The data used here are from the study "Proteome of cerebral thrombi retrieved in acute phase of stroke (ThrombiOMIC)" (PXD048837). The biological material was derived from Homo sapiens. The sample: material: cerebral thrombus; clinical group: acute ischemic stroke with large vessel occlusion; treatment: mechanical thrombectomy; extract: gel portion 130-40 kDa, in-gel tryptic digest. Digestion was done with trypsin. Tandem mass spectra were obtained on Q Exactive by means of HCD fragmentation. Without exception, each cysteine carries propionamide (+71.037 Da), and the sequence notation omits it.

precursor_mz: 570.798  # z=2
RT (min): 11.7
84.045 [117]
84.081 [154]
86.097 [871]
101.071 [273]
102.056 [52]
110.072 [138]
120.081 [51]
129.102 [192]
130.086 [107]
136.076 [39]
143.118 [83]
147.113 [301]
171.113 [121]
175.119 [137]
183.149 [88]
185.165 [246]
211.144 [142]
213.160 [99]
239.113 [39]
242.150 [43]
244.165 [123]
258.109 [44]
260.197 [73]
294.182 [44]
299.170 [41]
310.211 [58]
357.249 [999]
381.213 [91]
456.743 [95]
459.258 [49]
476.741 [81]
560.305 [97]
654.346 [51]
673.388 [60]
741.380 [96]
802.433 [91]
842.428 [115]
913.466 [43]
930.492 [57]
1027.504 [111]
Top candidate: IGQTSSSVSFK - firm, 99%
Elemental formula: C49H81N13O18; Monoisotopic mass: 1139.5823 Da; Bonds covered: 8 of 10; Source protein: Integrin alpha-2 (ITGA2, P17301); Position in protein: 1028-1038; Measured neutral mass: 1139.581 Da; Residues whose order the peaks leave open: S6-V8
Explained peaks:
86.097  L/I immonium
147.113  y1
101.071  Q immonium
129.102  y1-H2O
84.081  K-NH3 immonium
171.113  b2
84.045  Q-NH3 immonium
842.428  y8
1027.504  y10
130.086  y1-NH3
741.380  y7
381.213  y3
143.118  a2
476.741  y9-H2O^2
120.081  F immonium
654.346  y6
294.182  y2
299.170  b3